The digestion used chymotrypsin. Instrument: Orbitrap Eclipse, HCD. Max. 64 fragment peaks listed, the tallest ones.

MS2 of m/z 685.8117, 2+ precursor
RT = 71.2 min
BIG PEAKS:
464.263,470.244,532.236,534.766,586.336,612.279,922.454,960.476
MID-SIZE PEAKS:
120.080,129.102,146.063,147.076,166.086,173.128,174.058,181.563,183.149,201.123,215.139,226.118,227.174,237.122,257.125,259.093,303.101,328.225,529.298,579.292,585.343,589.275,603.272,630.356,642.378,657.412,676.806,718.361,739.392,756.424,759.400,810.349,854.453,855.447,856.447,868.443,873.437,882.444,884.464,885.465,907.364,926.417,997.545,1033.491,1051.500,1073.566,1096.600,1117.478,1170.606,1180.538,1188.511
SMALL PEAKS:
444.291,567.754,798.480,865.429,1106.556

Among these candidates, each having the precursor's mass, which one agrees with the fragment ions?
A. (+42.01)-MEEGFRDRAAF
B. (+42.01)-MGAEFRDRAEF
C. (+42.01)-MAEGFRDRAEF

A, i.e. (+42.01)-MEEGFRDRAAF. b and y ions matched to peaks: 12 for A, 3 for B and 3 for C.

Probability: 0.99
Matched peaks: 470.244: y(8)++; 922.454: y(8)-NH3+; 534.766: y(9)++; 464.263: y(4)+; 532.236: b(8)++; 907.364: b(7)+; 174.058: b(1)+; 1051.500: y(9)-NH3+; 166.086: y(1)+; 303.101: b(2)+; 146.063: a(1)+; 1180.538: y(10)-NH3+; 1117.478: b(9)-NH3+; 120.080: imm(F); 676.806: p-H2O++; 579.292: y(5)+; 1188.511: b(10)-NH3+; 603.272: b(10)++; 718.361: y(6)-NH3+; 259.093: int(EE); 237.122: y(2)+; 865.429: y(7)-NH3+; 567.754: b(9)++